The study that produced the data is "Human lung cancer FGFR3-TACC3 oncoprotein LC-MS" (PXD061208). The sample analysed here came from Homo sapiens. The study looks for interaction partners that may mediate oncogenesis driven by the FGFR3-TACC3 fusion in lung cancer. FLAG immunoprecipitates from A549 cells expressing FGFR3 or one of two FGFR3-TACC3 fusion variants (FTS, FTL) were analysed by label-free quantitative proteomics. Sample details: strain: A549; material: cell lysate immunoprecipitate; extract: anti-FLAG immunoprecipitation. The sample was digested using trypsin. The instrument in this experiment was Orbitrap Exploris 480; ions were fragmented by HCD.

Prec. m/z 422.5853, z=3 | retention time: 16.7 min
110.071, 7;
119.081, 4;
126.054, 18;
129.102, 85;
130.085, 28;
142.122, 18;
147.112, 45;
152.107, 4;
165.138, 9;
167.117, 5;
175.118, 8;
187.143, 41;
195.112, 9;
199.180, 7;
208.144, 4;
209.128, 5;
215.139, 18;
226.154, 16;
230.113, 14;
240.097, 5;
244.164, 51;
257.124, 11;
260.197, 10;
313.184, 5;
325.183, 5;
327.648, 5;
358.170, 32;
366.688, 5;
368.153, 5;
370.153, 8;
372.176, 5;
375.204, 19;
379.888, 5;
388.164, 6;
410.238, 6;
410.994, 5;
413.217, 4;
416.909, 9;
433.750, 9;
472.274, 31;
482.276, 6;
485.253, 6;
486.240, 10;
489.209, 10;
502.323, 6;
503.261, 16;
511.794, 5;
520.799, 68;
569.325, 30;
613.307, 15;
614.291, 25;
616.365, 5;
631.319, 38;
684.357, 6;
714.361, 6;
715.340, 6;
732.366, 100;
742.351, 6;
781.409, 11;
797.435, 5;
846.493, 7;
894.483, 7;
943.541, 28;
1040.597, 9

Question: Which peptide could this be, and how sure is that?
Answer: KPPPSKEELLK - 99%

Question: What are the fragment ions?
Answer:
129.102 → y1-H2O+
130.085 → y1-NH3+
147.112 → y1+
187.143 → y3++
208.144 → b2-H2O+
209.128 → b2-NH3+
226.154 → b2+
260.197 → y2+
313.184 → PSK internal
372.176 → EEL internal
379.888 → y10+++
410.238 → PPSK internal
416.909 → precursor-NH3+++
472.274 → y8++
502.323 → y4+
511.794 → y9-H2O++
520.799 → y9++
569.325 → y10++
684.357 → PSKEEL internal
846.493 → y7+
943.541 → y8+
1040.597 → y9+